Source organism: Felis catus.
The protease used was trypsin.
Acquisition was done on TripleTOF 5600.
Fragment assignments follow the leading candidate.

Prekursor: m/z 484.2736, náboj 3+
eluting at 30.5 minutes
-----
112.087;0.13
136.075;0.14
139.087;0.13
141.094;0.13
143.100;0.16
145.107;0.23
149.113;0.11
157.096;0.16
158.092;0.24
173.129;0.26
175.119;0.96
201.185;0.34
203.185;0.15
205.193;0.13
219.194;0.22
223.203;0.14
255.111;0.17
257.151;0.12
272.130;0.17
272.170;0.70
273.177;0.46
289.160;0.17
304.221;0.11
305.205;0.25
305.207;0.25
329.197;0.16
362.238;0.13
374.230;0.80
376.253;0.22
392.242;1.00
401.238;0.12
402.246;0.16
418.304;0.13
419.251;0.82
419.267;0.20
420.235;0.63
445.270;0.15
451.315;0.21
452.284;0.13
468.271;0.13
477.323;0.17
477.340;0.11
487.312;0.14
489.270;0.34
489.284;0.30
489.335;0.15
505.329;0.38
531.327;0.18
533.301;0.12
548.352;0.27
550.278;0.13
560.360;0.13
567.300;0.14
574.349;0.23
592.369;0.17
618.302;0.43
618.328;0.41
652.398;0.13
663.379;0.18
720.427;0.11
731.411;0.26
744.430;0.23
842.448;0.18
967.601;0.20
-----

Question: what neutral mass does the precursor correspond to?
1449.799 Da, from (m/z − 1.00728) × 3.

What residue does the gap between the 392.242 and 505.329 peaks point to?
gap=113.087; residue=leucine or isoleucine (L/I); residue mass=113.084

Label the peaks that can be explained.
mz,ion
175.119,y_1 +R
289.160,y_2 +N
402.246,y_3 +L
489.284,y_4 +S
618.328,y_5 +E
731.411,y_6 +L
392.242,b_1 +[+304.2054]-S
505.329,b_2 +I
592.369,b_3 +S
720.427,b_4 +Q
158.092,y_1-17
272.130,y_2-17
842.448,y_7-17
487.312,b_2-18
574.349,b_3-18
477.340,a_2
112.087,imm(R-17)

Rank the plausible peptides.
[+304.2054]-SISQLESLNR
Est. probability: 99%

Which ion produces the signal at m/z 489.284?
At m/z 489.284 the ion is y_4, which denotes the last 4 residues (SLNR), charge 1+.